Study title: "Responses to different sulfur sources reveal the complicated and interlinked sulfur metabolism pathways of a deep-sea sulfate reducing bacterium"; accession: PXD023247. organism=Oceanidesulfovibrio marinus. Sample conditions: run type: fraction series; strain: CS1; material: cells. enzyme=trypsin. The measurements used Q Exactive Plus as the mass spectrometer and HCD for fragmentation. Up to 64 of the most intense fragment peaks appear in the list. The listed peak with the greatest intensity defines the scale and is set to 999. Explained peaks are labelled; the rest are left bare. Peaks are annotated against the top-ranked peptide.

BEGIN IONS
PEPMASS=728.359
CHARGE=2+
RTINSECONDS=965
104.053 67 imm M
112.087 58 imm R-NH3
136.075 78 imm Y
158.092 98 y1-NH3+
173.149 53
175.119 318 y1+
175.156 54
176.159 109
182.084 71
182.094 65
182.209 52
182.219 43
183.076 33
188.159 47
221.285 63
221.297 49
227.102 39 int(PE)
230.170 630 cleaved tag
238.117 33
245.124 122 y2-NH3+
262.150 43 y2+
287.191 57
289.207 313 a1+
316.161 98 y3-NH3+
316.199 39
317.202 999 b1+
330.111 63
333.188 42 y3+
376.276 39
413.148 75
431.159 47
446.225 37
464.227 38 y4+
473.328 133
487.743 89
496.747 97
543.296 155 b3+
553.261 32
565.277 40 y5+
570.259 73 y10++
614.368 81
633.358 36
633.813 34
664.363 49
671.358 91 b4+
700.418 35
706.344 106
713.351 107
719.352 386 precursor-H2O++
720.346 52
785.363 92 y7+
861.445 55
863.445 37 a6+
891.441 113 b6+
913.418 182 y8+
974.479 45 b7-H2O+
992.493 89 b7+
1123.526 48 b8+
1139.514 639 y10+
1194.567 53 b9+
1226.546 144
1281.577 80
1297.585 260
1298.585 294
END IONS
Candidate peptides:
1. [TMT6plex]-SPEQGYTMASR | almost certain, 99%
Modified residues: a TMT 6/10/11-plex tag on the N-terminus
Calculated monoisotopic mass: 1454.7027 Da
Backbone bonds with an ion: 8 of 10
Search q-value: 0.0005
Precursor neutral mass: 1454.703 Da